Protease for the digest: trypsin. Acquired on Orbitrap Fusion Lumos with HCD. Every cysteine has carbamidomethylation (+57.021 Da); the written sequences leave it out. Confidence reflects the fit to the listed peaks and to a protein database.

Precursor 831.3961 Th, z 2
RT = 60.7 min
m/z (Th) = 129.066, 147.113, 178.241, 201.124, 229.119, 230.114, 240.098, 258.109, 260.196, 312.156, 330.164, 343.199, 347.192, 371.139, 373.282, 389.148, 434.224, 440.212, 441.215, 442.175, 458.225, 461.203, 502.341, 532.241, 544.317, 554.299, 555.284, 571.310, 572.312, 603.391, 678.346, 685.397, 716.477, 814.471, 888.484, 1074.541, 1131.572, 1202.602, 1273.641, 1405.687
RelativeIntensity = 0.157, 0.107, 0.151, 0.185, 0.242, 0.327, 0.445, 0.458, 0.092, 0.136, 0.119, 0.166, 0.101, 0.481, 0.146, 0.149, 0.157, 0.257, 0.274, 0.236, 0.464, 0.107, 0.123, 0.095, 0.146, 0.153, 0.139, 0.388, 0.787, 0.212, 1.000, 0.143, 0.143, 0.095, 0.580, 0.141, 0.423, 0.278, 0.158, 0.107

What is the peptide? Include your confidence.
EQMAAGGEPLPFSEAK (prob. 99%)

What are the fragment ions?
internal AG = 129.07 | y1 = 147.11 | y2-NH3 = 201.12 | a2 = 230.11 | b2-H2O = 240.10 | b2 = 258.11 | y3-NH3 = 330.16 | y3 = 347.19 | b3-H2O = 371.14 | b3 = 389.15 | y4 = 434.22 | b4-H2O = 442.18 | internal PFSE = 461.20 | internal PFSEA = 532.24 | y6 = 678.35 | y8 = 888.48 | y10 = 1074.54 | y11 = 1131.57 | y12 = 1202.60 | y13 = 1273.64

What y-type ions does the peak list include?
y1, y3, y4, y6, y8, y10, y11, y12 and y13.

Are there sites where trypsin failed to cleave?
No missed sites.

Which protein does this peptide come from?
Arginine biosynthesis bifunctional protein ArgJ (argJ, Q2RG63), residues 347 to 362 (other genes whose proteins hold it: 1).

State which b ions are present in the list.
b2 and b3.